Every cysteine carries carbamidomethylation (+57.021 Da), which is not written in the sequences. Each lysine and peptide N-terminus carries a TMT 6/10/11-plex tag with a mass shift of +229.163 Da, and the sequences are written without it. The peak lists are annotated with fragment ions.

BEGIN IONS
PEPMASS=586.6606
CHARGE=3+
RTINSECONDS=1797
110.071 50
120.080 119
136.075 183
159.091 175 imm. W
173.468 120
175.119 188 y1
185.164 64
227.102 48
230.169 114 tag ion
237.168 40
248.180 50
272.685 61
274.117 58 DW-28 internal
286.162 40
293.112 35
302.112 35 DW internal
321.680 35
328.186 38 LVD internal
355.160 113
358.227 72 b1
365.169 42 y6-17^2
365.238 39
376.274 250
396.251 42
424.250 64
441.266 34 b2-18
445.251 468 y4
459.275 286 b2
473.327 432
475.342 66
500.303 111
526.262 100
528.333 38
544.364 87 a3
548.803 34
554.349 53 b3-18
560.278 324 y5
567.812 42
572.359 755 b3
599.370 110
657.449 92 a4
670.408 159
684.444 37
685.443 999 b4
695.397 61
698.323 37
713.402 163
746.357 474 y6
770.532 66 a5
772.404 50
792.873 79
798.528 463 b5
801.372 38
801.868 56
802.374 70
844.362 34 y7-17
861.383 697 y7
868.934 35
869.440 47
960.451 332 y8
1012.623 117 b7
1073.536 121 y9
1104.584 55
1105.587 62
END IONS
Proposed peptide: QTIILVDWDGNVR, 99%
Calculated mass: 1756.9675 Da | Intensity explained: 65% | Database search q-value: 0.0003 | Organism: Chaetomium thermophilum | Order not fixed by the main ion series: G10-V12

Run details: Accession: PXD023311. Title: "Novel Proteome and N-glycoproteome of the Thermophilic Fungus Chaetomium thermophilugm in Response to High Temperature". The material is from Thermochaetoides thermophila. Sample conditions: strain: CGMCC 3.17990; material: mycelium; medium: CCM medium; time: 3 days growth; temperature: 30, 50 and 55 °C mixed in one TMT set; fraction: 6. enzyme=trypsin. Acquired on Q Exactive Plus with HCD.